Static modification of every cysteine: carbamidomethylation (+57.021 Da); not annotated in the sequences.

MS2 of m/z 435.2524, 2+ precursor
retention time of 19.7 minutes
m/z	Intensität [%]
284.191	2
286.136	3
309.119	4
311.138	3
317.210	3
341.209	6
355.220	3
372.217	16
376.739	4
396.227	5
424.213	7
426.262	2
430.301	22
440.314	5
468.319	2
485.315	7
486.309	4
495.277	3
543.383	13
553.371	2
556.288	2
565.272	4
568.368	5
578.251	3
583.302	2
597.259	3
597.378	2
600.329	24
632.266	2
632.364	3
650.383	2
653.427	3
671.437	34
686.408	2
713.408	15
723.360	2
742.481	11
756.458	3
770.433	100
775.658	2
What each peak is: 372.22 is y3+; 485.32 is y4+; 600.33 is y5+; 713.41 is y6+; 770.43 is y7+; 583.30 is y5-NH3+; 286.14 is int. GID
Leading candidate: VGIDLPQK
Probability correct: 0.99
Competing matches: none found
Modified residues: none | Elemental formula: C39H68N10O12 | Precursor mass error: -13.3 ppm | Intensity explained: 49% | Observed mass: 868.490 Da | Termini: one end was not made by the enzyme

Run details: The sample originates from Periconia digitata. Experimental condition: strain: Y3 (CNCM I-4278); material: mycelium. The protein sample was treated with trypsin for digestion. Instrument used: timsTOF Pro.